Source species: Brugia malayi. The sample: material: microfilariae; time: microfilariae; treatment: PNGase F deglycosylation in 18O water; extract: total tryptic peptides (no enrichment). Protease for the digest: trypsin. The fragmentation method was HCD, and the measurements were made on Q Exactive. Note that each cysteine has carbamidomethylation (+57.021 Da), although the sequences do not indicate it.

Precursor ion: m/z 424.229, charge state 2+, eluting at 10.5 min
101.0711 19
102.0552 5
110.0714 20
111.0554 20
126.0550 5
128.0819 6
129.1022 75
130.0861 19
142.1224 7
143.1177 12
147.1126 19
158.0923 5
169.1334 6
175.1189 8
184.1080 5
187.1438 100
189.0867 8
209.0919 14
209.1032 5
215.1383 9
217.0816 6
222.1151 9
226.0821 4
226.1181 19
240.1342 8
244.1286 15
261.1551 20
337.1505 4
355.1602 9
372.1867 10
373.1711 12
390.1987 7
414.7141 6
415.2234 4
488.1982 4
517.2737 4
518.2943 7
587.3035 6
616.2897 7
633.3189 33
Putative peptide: TLDKENK, very strong
PTMs: none
Formula: C35H62N10O14
Theoretical neutral mass: 846.4447 Da
Intensity explained: 62%
Bonds covered: 5 of 6
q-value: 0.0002
Observed mass: 846.443 Da
Annotated peaks:
ion	m/z
immonium E	102.06
y1-18	129.10
y1-17	130.09
y1	147.11
a2	187.14
b2	215.14
y2-17	244.13
y2	261.16
y3-18	372.19
y3-17	373.17
y3	390.20
precursor-18^2	415.22
y4	518.29
b5	587.30
y5-17	616.29
y5	633.32